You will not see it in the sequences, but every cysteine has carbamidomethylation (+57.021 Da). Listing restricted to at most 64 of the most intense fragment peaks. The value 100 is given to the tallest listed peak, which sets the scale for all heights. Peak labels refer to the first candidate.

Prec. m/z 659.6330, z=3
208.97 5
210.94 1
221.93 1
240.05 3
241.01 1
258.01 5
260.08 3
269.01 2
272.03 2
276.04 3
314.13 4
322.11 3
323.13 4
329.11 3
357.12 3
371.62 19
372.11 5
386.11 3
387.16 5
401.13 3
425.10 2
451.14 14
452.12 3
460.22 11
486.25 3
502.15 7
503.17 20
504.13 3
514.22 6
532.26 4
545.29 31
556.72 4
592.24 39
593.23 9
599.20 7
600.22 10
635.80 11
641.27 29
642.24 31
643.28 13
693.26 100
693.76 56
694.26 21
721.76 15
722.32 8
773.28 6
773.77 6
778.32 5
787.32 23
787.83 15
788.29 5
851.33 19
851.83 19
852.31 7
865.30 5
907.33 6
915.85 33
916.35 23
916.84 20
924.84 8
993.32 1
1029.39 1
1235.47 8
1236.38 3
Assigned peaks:
mz,ion
276.04,y2
314.13,b5 2+
357.12,b3
371.62,b6 2+ or b9 3+
386.11,y3-H2O
387.16,y3-NH3
503.17,y13 3+
556.72,b9 2+
592.24,y5
593.23,y5 isotope
600.22,b10 2+
635.80,b11 2+
693.26,b12 2+
721.76,b13 2+
778.32,y7
787.32,b14 2+
851.83,b15 2+
865.30,y8
915.85,b16 2+
993.32,y9
1235.47,y11
1236.38,y11 isotope
Match: ARENRDNQQSADGMQEK
Match probability: 99%
Elemental formula: C75H125N29O32S
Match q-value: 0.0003
Protein's organism: Acidithiobacillus caldus
Observed mass: 1975.877 Da

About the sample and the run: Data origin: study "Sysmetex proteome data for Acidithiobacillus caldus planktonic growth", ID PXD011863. The origin of the sample is Acidithiobacillus caldus. Experimental condition: material: planktonic cells. The proteins underwent trypsin digestion. MS/MS acquired on LTQ Orbitrap Elite. Low-resolution MS/MS; allow 0.5 m/z on fragment masses.